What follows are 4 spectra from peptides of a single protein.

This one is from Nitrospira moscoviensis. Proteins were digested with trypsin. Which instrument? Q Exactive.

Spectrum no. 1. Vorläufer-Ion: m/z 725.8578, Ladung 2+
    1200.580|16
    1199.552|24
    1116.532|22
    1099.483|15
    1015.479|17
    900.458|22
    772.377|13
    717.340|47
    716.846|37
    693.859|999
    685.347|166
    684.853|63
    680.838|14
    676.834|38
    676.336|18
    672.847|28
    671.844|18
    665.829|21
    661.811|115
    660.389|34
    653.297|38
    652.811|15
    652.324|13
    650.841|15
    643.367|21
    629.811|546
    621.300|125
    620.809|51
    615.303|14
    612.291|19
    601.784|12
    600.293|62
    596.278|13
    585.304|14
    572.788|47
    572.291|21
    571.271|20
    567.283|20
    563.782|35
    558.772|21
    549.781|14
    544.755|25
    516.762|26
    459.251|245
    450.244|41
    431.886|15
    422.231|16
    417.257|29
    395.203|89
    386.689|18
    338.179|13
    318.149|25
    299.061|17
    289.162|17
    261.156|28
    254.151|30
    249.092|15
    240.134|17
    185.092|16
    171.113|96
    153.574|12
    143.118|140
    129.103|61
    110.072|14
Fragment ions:
261.156	y2+
417.257	y3+
660.389	y5+
459.251	y7++
516.762	y8++
567.283	y9++
171.113	b2+
318.149	b3+
652.811	b11++
129.103	y1-H2O+
643.367	y5-NH3+
900.458	y7-NH3+
450.244	y7-H2O++
1015.479	y8-NH3+
1116.532	y9-NH3+
558.772	y9-NH3++
254.151	b3-CH4SO+
143.118	a2+
693.859	p-CH4SO++
716.846	p-H2O++
717.340	p-NH3++
Candidate sequences:
1. GIM(ox)TDQESRRNK - high

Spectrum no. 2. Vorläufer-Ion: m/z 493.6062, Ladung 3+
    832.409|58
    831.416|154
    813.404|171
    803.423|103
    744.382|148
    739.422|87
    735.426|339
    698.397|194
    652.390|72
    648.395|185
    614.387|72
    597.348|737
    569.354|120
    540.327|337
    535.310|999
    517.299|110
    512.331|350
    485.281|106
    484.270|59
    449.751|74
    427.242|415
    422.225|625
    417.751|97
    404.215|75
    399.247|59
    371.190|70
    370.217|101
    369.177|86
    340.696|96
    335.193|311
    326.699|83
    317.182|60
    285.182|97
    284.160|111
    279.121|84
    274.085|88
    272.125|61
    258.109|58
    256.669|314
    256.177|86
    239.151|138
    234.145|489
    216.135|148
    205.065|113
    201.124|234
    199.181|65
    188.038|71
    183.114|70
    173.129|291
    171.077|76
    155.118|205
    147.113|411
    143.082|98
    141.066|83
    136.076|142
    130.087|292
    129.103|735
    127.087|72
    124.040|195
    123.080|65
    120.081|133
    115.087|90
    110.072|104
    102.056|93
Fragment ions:
147.113	y1+
234.145	y2+
335.193	y3+
422.225	y4+
535.310	y5+
648.395	y6+
735.426	y7+
256.177	b2+
370.217	b3+
427.242	b4+
540.327	b5+
597.348	b6+
744.382	b7+
831.416	b8+
129.103	y1-H2O+
130.087	y1-NH3+
216.135	y2-H2O+
317.182	y3-H2O+
404.215	y4-H2O+
517.299	y5-H2O+
239.151	b2-NH3+
813.404	b8-H2O+
399.247	a4+
512.331	a5+
569.354	a6+
803.423	a8+
173.129	internal-SI-CO
183.114	internal-SI-H2O
201.124	internal-SI
205.065	internal-GM(ox)
Candidate sequences:
1. VRNGIGM(ox)SILSTSK - high

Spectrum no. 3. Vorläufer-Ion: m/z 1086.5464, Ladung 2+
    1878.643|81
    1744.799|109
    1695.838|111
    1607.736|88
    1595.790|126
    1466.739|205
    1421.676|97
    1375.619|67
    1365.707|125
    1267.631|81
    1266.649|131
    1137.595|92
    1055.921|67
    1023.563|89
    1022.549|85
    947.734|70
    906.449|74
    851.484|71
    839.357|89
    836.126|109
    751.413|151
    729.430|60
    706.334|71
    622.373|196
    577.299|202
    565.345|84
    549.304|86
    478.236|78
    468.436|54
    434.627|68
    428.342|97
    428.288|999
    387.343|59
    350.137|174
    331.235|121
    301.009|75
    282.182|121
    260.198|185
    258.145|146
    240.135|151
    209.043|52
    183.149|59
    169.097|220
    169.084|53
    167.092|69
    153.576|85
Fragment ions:
260.198	y2+
331.235	y3+
428.288	y4+
565.345	y5+
622.373	y6+
751.413	y7+
1022.549	y10+
1137.595	y11+
1266.649	y12+
1365.707	y13+
1466.739	y14+
1595.790	y15+
258.145	b2+
478.236	b4+
577.299	b5+
706.334	b6+
906.449	b8+
1421.676	b13+
1607.736	b15+
1744.799	b16+
240.135	b2-H2O+
549.304	a5+
169.097	internal-PA
282.182	internal-PAL
350.137	internal-EGY
Candidate sequences:
1. KEGYVETVEDATVEGHPALK - high

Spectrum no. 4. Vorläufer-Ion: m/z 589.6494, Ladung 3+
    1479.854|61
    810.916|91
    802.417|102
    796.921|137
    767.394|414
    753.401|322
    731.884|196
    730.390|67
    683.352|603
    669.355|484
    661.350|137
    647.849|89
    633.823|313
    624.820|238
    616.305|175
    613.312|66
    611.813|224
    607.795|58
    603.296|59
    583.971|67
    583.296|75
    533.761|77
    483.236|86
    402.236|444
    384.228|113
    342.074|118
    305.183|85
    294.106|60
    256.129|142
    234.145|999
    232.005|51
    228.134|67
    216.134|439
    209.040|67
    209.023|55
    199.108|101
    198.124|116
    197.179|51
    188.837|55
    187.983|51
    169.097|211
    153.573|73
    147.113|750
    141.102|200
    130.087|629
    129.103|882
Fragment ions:
147.113	y1+
234.145	y2+
305.183	y3+
402.236	y4+
483.236	b8++
533.761	b9++
583.296	b10++
633.823	b11++
683.352	b12++
731.884	b13++
767.394	b14++
810.916	b15++
129.103	y1-H2O+
130.087	y1-NH3+
216.134	y2-H2O+
384.228	y4-H2O+
624.820	b11-H2O++
583.971	p-NH3+++
141.102	internal-PA-CO
169.097	internal-PA
256.129	internal-PAS
Candidate sequences:
1. NGSQRRHETVTVPASK - high

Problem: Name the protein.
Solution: Small ribosomal subunit protein uS8 (rpsH, A0A0K2G9M0).

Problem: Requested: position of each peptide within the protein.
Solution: NGSQRRHETVTVPASK (15-30), KEGYVETVEDATVEGHPALK (41-60), VRNGIGMSILSTSK (96-109), GIMTDQESRRNK (110-121).

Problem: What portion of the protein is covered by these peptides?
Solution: Sequence coverage: 62/131 residues, 47%.